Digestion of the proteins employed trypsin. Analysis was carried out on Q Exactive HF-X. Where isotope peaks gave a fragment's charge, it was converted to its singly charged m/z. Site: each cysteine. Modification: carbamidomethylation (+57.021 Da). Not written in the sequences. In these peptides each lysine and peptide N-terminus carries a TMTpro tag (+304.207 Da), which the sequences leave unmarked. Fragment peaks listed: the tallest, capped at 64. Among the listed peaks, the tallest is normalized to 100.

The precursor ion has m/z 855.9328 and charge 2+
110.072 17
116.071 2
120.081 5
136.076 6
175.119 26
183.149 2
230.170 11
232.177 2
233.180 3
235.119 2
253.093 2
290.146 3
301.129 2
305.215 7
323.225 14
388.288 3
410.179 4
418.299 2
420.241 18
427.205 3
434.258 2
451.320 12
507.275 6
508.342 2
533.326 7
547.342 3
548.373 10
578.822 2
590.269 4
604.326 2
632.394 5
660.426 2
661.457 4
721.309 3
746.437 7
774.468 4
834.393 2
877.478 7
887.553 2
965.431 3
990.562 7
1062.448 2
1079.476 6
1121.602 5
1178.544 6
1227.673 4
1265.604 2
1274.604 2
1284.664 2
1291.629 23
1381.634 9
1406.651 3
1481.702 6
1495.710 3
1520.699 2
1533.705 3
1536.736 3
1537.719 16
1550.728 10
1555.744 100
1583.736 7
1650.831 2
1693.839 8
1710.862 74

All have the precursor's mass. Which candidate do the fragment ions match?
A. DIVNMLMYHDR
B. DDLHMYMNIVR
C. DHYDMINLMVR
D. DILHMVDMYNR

A; DIVNMLMYHDR. b and y ion matches: 18 for A, 4 for B, 4 for C and 6 for D.

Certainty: 0.99
Fragment annotation: 110.07 -> imm(H), 136.08 -> imm(Y), 175.12 -> y1, 290.15 -> y2, 305.22 -> whole tag, 410.18 -> y3-NH3, 420.24 -> b1, 427.21 -> y3, 533.33 -> b2, 590.27 -> y4, 632.39 -> b3, 721.31 -> y5, 746.44 -> b4, 834.39 -> y6, 877.48 -> b5, 965.43 -> y7, 990.56 -> b6, 1062.45 -> y8-NH3, 1079.48 -> y8, 1121.60 -> b7, 1178.54 -> y9, 1274.60 -> y10-NH3, 1284.66 -> b8, 1291.63 -> y10, 1710.86 -> precursor